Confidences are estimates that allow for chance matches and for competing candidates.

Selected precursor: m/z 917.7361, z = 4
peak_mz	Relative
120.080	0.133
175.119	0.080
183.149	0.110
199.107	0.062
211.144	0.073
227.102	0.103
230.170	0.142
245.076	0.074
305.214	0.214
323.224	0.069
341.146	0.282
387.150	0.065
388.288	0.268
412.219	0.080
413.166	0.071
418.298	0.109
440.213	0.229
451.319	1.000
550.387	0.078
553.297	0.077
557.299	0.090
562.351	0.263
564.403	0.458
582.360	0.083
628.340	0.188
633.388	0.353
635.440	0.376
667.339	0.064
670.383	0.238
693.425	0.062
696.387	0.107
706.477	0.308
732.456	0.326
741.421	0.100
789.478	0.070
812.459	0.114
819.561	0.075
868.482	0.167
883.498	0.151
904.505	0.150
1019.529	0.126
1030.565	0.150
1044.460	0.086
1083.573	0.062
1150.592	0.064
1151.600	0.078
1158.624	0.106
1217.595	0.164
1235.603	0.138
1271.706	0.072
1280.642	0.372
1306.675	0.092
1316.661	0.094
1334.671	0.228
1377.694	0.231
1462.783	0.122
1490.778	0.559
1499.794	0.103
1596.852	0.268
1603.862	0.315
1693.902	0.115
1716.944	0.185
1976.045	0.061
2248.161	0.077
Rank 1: K[+304.2071]EAVGDDESVPENVLNFDDLTADALAALK[+304.2071]
Confidence in the match: high
Mods: a TMTpro tag on K1 and a TMTpro tag on K29 | Formula: C148[13C]14H261N35[15N]4O56 | Error: +0.7 ppm | Matched intensity: 49% | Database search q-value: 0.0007 | Source protein: Serine--tRNA ligase, cytoplasmic (Sars1, P26638) | Location: 71-99 | Taxon: Mus musculus | Observed mass: 3666.915 Da
Fragment matches:
451.319 → y1
564.403 → y2
635.440 → y3
706.477 → y4
819.561 → y5
562.351 → b2
633.388 → b3
732.456 → b4
789.478 → b5
904.505 → b6
1019.529 → b7
1235.603 → b9
1334.671 → b10
1158.624 → y19-18(2+)
1217.595 → b9-18
1316.661 → b10-18
1306.675 → a10
341.146 → int(PEN)
387.150 → int(VGDD)
440.213 → int(VPEN)
553.297 → int(PENVL)
667.339 → int(PENVLN)
120.080 → immonium F
305.214 → cleaved tag

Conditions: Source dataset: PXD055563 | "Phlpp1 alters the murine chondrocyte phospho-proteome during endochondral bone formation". Derived from Mus musculus. The study asks whether the phosphatases Phlpp1 and Phlpp2 regulate endochondral ossification and how their loss changes chondrocyte signaling. Chondrocytes from wild type, Phlpp1-/-, Phlpp2-/- and Phlpp1/2 double knockout mice were profiled by TMTpro-multiplexed total and phospho-proteomics, alongside transcriptomics. Sample conditions: material: chondrocytes; extract: total protein (unenriched); fraction: 09. The enzyme used for digestion was trypsin. Spectra were acquired on Orbitrap Fusion Lumos.